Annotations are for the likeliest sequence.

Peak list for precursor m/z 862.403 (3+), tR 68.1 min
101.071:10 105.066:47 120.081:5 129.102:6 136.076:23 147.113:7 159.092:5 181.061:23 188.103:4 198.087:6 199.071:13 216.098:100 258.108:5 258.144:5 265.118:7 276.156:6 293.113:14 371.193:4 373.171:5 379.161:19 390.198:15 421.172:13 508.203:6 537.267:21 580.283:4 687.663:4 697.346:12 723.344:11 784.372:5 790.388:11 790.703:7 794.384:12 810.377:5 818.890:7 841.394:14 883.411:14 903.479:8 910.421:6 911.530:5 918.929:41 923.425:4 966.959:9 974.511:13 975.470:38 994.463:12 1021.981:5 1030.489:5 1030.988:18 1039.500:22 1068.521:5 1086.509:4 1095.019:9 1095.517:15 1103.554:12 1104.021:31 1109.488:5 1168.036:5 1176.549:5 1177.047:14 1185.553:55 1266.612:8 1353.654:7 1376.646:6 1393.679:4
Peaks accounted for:
| m/z | ion |
|---|---|
| 147.113 | y_1 +K |
| 276.156 | y_2 +E |
| 390.198 | y_3 +N |
| 537.267 | y_4 +F |
| 723.344 | y_5 +W |
| 794.384 | y_6 +A |
| 923.425 | y_7 +E |
| 994.463 | y_8 +A |
| 1109.488 | y_9 +D |
| 1393.679 | y_11 +RK |
| 697.346 | y_11++ |
| 818.890 | y_13++ +QN(deam) |
| 883.411 | y_14++ +E |
| 918.929 | y_15++ +A |
| 975.470 | y_16++ +L |
| 1039.500 | y_17++ +Q |
| 1104.021 | y_18++ +E |
| 1185.553 | y_19++ +Y |
| 790.703 | y_19+++ |
| 216.098 | b_2 +SQ |
| 379.161 | b_3 +Y |
| 508.203 | b_4 +E |
| 129.102 | y_1-H2O |
| 258.144 | y_2-H2O |
| 373.171 | y_3-NH3 |
| 1376.646 | y_11-NH3 |
| 810.377 | y_13-NH3++ |
| 910.421 | y_15-NH3++ |
| 966.959 | y_16-NH3++ |
| 1030.489 | y_17-H2O++ |
| 1030.988 | y_17-NH3++ |
| 1095.019 | y_18-H2O++ |
| 1095.517 | y_18-NH3++ |
| 1176.549 | y_19-H2O++ |
| 1177.047 | y_19-NH3++ |
| 198.087 | b_2-H2O |
| 199.071 | b_2-NH3 |
| 188.103 | a_2 |
| 258.108 | int. EQ |
| 265.118 | int. YE-CO |
| 293.113 | int. YE |
| 371.193 | int. EQL |
| 421.172 | int. QYE |
| 101.071 | imm. Q |
| 120.081 | imm. F |
| 136.076 | imm. Y |
| 159.092 | imm. W |
Assignment: SQYEQLAEQN(deam)RKDAEAWFNEK, good, 90%; or SQYEQLAEQ(deam)NRKDAEAWFNEK, speculative, 10%
Elemental formula: C112H165N31O40; Theoretical neutral mass: 2584.1830 Da; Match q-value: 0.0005; Protein match: Keratin, type I cytoskeletal 10 (KRT10, P13645)

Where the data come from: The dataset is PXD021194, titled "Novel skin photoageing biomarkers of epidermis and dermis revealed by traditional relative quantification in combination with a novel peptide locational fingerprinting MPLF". Organism(s): Homo sapiens. Experimental condition: material: skin epidermis. Proteins were cut into peptides with trypsin. Data were collected with HCD fragmentation on Q Exactive.